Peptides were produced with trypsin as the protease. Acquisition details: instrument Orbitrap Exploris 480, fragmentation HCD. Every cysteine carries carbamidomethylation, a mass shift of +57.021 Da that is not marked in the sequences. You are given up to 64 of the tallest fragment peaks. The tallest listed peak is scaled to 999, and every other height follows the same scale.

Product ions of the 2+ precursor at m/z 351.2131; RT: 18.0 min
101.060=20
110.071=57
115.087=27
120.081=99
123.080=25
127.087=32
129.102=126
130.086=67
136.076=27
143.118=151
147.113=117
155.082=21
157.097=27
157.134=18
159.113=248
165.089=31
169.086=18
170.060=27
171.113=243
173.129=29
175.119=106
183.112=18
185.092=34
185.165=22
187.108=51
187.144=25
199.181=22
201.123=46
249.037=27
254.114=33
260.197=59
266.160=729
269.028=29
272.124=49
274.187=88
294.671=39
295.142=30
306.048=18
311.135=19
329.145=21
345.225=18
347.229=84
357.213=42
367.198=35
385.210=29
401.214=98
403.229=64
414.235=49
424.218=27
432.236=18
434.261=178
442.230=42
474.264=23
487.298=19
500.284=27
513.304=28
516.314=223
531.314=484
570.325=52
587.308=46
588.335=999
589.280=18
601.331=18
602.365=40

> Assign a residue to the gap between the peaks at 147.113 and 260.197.
The gap amounts to 113.084; the matching residue is leucine or isoleucine (L/I) at residue mass 113.084.

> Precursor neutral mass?
Taking the proton mass 1.00728 off the m/z and then multiplying by 2 gives 700.412 Da.

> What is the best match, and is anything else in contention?
LGPSSLK
Match probability: 0.99

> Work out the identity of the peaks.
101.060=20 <unassigned>
110.071=57 <unassigned>
115.087=27 <unassigned>
120.081=99 <unassigned>
123.080=25 <unassigned>
127.087=32 <internal GP-CO>
129.102=126 <y1-H2O>
130.086=67 <y1-NH3>
136.076=27 <unassigned>
143.118=151 <a2>
147.113=117 <y1>
155.082=21 <internal GP>
157.097=27 <internal PS-CO>
157.134=18 <unassigned>
159.113=248 <unassigned>
165.089=31 <unassigned>
169.086=18 <unassigned>
170.060=27 <unassigned>
171.113=243 <b2>
173.129=29 <internal SL-CO>
175.119=106 <unassigned>
183.112=18 <internal SL-H2O>
185.092=34 <internal PS>
185.165=22 <unassigned>
187.108=51 <unassigned>
187.144=25 <unassigned>
199.181=22 <unassigned>
201.123=46 <internal SL>
249.037=27 <unassigned>
254.114=33 <internal PSS-H2O>
260.197=59 <y2>
266.160=729 <y5 2+>
269.028=29 <unassigned>
272.124=49 <internal PSS>
274.187=88 <unassigned>
294.671=39 <y6 2+>
295.142=30 <unassigned>
306.048=18 <unassigned>
311.135=19 <unassigned>
329.145=21 <internal GPSS>
345.225=18 <unassigned>
347.229=84 <y3>
357.213=42 <unassigned>
367.198=35 <unassigned>
385.210=29 <internal PSSL>
401.214=98 <unassigned>
403.229=64 <unassigned>
414.235=49 <a5>
424.218=27 <b5-H2O>
432.236=18 <unassigned>
434.261=178 <y4>
442.230=42 <b5>
474.264=23 <unassigned>
487.298=19 <unassigned>
500.284=27 <unassigned>
513.304=28 <y5-H2O>
516.314=223 <unassigned>
531.314=484 <y5>
570.325=52 <y6-H2O>
587.308=46 <unassigned>
588.335=999 <y6>
589.280=18 <unassigned>
601.331=18 <unassigned>
602.365=40 <unassigned>

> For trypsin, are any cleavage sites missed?
No missed cleavages.

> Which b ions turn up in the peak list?
b2 and b5.

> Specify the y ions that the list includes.
y1, y2, y3, y4, y5 and y6.

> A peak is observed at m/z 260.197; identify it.
Peak at m/z 260.197, assigned y2: the last 2 residues (LK), charge 1+.